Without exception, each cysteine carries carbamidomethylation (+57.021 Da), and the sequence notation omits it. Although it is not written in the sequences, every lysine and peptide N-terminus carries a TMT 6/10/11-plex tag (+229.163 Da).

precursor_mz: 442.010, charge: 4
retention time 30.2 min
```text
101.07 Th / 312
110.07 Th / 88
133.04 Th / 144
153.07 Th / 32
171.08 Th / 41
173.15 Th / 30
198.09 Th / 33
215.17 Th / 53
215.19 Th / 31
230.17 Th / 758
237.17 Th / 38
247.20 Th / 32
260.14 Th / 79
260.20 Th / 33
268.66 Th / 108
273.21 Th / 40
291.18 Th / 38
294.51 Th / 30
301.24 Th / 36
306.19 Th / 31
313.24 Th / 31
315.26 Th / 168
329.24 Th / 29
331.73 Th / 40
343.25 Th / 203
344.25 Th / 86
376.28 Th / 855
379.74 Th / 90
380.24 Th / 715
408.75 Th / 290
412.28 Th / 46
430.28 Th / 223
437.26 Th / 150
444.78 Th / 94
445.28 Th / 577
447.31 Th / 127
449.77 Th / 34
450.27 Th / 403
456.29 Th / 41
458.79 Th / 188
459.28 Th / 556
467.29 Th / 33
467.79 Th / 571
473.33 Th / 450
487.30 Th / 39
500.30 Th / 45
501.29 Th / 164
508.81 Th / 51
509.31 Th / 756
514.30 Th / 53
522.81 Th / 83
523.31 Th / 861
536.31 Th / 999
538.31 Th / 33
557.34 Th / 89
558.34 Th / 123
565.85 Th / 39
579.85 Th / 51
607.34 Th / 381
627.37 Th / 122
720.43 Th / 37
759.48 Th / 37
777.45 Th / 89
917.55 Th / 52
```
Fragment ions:
* 376.28 = y1
* 536.31 = y2
* 268.66 = y2(2+)
* 607.34 = y3
* 720.43 = y4
* 759.48 = b3
* 380.24 = b3(2+)
* 408.75 = b4(2+)
* 917.55 = b5
* 459.28 = b5(2+)
* 523.31 = b6(2+)
* 579.85 = b7(2+)
* 260.14 = y2-NH3(2+)
* 450.27 = b5-H2O(2+)
* 514.30 = b6-H2O(2+)
* 101.07 = Q immonium
* 133.04 = C(cam) immonium
* 230.17 = whole tag
Candidate: KGDGTQLACK 0.90
Mods: only the fixed ones | Share of listed intensity explained: 55% | Cleavages seen: 7 of 9 | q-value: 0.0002 | Protein match: Titin (Ttn, A2ASS6) | Measured neutral mass: 1764.011 Da

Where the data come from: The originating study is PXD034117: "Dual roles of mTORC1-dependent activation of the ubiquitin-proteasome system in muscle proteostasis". Sampled organism(s): Mus musculus. Conditions of this sample: material: skeletal muscle. Proteolysis was carried out with trypsin. What were the spectra measured on? Q Exactive HF.